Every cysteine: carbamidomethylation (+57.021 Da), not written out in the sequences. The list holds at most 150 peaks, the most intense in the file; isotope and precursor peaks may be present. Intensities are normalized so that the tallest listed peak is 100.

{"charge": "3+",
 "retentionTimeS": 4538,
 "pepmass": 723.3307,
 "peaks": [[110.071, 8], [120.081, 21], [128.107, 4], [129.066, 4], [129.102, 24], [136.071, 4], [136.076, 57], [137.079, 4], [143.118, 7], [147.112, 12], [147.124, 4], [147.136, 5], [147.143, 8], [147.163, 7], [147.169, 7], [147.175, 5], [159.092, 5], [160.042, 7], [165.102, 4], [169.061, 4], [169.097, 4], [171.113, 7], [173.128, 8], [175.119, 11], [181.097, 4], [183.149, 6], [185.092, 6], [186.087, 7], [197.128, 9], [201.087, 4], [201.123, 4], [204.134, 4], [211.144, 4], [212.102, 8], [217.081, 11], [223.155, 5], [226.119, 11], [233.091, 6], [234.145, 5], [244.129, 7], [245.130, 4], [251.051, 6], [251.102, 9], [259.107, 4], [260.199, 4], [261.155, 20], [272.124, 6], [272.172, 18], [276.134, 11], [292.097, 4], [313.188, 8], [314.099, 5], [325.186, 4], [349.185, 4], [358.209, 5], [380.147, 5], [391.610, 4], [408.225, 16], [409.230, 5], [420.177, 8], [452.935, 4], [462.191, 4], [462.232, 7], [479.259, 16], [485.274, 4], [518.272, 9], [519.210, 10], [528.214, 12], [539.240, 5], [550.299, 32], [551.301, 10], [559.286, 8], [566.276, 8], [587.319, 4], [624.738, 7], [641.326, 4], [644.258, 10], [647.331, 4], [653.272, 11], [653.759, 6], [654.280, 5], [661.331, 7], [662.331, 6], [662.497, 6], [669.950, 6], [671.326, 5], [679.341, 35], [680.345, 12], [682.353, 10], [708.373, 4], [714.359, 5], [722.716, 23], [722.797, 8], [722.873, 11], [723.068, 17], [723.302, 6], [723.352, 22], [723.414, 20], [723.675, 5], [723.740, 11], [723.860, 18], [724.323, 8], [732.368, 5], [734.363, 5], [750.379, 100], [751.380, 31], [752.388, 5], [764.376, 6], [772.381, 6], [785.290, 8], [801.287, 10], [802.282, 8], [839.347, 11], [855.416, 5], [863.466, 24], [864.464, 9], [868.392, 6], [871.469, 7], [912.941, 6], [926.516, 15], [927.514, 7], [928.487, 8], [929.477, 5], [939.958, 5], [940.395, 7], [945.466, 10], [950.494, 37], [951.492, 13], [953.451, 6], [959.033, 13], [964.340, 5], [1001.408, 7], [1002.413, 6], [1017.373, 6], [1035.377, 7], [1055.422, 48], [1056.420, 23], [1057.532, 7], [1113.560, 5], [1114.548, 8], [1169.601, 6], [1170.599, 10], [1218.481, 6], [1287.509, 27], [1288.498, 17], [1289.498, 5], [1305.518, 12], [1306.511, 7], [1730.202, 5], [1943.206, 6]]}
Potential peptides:
#1 NK[Formyl]HMNADTDYSIAEAAFNK: 80%
#2 [Formyl]-NKHMNADTDYSIAEAAFNK: 5%
Localization is not certain.
Taxon: Escherichia coli | Measured neutral mass: 2166.970 Da
Fragment assignments (top candidate): 110.071 = imm(H), 120.081 = imm(F), 129.102 = y1-H2O, 136.076 = b2 2+, 147.112 = y1, 173.128 = int SI-CO, 186.087 = int NA, 201.087 = int AE, 201.123 = int SI, 217.081 = int DT, 233.091 = int YS-H2O, 244.129 = y2-NH3, 251.102 = int YS, 261.155 = y2, 272.124 = int AEA, 380.147 = int TDY, 408.225 = y3, 409.230 = y3 M+1, 420.177 = b7 2+, 462.191 = b8-NH3 2+, 462.232 = y4-NH3, 479.259 = y4, 519.210 = b9-H2O 2+, 528.214 = b9 2+, 539.240 = b4, 550.299 = y5, 551.301 = y5 M+1, 644.258 = b11-H2O 2+, 661.331 = y6-H2O, 662.331 = y6-H2O M+1, 679.341 = y6, 680.345 = y6 M+1, 732.368 = y7-H2O, 750.379 = y7, 751.380 = y7 M+1, 752.388 = y7 M+2, 839.347 = b7, 863.466 = y8, 864.464 = y8 M+1, 940.395 = b8, 950.494 = y9, 951.492 = y9 M+1, 1055.422 = b9, 1056.420 = b9 M+1, 1113.560 = y10, 1218.481 = b10, 1287.509 = b11-H2O, 1305.518 = b11, 1306.511 = b11 M+1

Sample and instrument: The sample analysed here came from Homo sapiens. Experimental condition: material: recombinant DNMT3A1 (1-427) in complex with H3Kc36me2 nucleosomes; treatment: EDC/sulfo-NHS cross-linking; extract: gel bands above DNMT3A1 1-427, tryptic digest. Digestion of the proteins employed trypsin. Acquisition was done on Orbitrap Fusion Lumos.